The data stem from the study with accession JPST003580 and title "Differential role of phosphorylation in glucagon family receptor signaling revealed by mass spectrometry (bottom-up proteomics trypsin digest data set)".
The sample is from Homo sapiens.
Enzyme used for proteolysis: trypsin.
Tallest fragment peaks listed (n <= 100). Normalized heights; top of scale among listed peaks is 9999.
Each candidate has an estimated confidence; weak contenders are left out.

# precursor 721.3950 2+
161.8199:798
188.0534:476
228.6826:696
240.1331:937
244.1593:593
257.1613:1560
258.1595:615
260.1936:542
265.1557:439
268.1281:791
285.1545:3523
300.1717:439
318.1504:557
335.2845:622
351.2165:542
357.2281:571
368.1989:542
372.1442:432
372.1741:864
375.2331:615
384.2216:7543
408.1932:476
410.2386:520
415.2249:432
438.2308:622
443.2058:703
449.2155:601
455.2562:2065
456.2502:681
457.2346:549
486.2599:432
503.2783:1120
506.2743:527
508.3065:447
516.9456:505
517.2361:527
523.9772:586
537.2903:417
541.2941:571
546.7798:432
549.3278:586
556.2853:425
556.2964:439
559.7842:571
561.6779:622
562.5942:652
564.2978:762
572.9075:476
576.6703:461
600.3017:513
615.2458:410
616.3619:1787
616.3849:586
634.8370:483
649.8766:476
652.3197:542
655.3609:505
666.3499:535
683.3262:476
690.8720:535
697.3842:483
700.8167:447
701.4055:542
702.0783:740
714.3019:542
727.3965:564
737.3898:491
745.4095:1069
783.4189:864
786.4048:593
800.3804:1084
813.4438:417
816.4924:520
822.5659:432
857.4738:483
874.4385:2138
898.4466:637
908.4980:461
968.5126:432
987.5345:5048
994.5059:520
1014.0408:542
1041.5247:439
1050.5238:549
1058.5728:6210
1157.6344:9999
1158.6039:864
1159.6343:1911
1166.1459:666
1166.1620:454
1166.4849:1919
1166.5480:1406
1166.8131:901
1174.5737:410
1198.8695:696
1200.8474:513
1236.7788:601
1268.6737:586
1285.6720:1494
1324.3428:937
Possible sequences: {"[Carbamidomethyl]-VQVALEELQDLK": 0.70, "something unlisted": 0.30}
Precursor neutral mass: 1440.775 Da
Assigned peaks: 1157.6344 -> y10 | 384.2216 -> b3 | 1058.5728 -> y9 | 987.5345 -> y8 | 285.1545 -> b2 | 874.4385 -> y7 | 455.2562 -> b4 | 616.3619 -> y5 | 257.1613 -> a2 | 1285.6720 -> y11 | 503.2783 -> y4 | 745.4095 -> y6 | 372.1741 -> int. LEE | 268.1281 -> b2-NH3 | 438.2308 -> b4-NH3 | 1268.6737 -> y11-NH3 | 727.3965 -> y6-H2O | 1050.5238 -> b9-NH3 | 260.1936 -> y2 | 634.8370 -> y11-NH3²⁺ | 697.3842 -> b6 | 1041.5247 -> y9-NH3 | 486.2599 -> y4-NH3